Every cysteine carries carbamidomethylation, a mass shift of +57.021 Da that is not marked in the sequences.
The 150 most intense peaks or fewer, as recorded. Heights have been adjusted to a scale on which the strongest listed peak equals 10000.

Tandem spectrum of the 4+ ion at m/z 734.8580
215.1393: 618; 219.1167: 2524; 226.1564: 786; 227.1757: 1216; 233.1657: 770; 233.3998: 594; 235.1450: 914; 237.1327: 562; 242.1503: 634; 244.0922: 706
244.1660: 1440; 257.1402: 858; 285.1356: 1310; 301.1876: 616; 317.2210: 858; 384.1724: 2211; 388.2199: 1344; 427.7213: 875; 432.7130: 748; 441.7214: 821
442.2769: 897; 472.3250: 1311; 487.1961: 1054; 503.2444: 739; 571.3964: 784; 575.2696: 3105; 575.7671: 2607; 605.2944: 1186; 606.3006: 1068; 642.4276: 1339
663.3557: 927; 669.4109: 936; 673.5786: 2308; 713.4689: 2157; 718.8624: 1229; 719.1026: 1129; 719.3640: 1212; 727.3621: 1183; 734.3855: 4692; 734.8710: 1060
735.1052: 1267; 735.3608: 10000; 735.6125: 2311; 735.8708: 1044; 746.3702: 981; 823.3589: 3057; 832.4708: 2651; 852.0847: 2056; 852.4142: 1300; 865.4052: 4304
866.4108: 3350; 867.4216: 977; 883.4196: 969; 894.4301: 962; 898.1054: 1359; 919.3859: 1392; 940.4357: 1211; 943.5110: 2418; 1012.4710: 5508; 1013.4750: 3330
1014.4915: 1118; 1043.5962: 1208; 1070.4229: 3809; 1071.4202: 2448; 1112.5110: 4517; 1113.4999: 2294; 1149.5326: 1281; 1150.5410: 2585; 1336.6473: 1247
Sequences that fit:
  M(+15.99)VHFLTHYADKIESVHFSDQFSGPK (very likely, 90%)
Mods: oxidation on M1 | Elemental formula: C134H194N34O39S | Calculated monoisotopic mass: 2935.3963 Da | Mass error: +2.2 ppm | Intensity explained: 33% | Cleavages seen: 9 of 24 | From protein: PAT complex subunit CCDC47 (Ccdc47, Q9D024) | Species: Mus musculus | Neutral mass: 2935.403 Da | Order not shown by the fragments: M1-H3, F4-H7, Y8-V15, S18-D19, Q20-F21, P24-K25
Identified fragments:
219.1167 a2
226.1564 y2-H2O
244.1660 y2
301.1876 y3
384.1724 b3
388.2199 y4
432.7130 b7-H2O++
441.7214 b7++
487.1961 internal-HYAD
575.2696 y10++
575.7671 y10++ isotope
663.3557 y6
718.8624 precursor-CH4SO++++
727.3621 b6-H2O
865.4052 y8
866.4108 y8 isotope
867.4216 y8 2nd isotope
1012.4710 y9
1013.4750 y9 isotope
1149.5326 y10
1336.6473 y23-H2O++

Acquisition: Origin (species): Mus musculus. Conditions of this sample: strain: GAN-KP gastric cancer cells; material: extracellular vesicles from conditioned medium. Peptides were generated by digestion with trypsin. These spectra were measured on Q Exactive.